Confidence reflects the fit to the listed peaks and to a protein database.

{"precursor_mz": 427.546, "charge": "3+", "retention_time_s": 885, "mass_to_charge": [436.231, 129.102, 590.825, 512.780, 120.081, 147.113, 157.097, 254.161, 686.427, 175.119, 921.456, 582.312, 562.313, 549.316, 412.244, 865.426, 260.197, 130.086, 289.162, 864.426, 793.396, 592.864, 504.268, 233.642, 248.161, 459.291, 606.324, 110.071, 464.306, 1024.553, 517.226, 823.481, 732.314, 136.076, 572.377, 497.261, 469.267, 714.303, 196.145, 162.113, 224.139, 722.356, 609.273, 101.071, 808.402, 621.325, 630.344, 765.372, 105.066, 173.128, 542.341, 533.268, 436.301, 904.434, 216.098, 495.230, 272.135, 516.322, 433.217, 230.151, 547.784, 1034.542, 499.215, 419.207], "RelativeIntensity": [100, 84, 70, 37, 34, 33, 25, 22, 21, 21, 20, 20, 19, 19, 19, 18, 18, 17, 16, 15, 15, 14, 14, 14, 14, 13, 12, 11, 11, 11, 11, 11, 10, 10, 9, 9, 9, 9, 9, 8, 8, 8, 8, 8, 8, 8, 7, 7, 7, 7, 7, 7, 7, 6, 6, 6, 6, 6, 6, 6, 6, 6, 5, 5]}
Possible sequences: {"SQKEDGSIFNR": 0.99}
PTMs: none
Molecular formula: C53H85N17O20
Calculated mass: 1279.6157 Da
Matched intensity: 24%
Bonds covered: 6 of 10
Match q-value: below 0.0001
Species: Akkermansia muciniphila
Order not shown by the fragments: S1-Q2, K3-E4, D5-S7
Peak identities: immonium Q (101.071); immonium F (120.081); y1 (175.119); b2 (216.098); y2-17 (272.135); y2 (289.162); y3-17 (419.207); y3 (436.231); y9^2+ (533.268); y4 (549.316); b7-18 (714.303); b7 (732.314); y7 (808.402)
Likely interfering peptide: VGVSNHNLAQIK, charge 3, m/z 427.24; its peaks: y1 (147.113); b2 (157.097); y2 (260.197); y4 (459.291); y5 (572.377); y7 (823.481); y9 (1024.553)

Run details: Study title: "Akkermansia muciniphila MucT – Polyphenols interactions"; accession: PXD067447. organism=Akkermansia muciniphila ATCC BAA-835. Proteins were subjected to digestion with trypsin. Data were collected with HCD fragmentation on Orbitrap Exploris 480.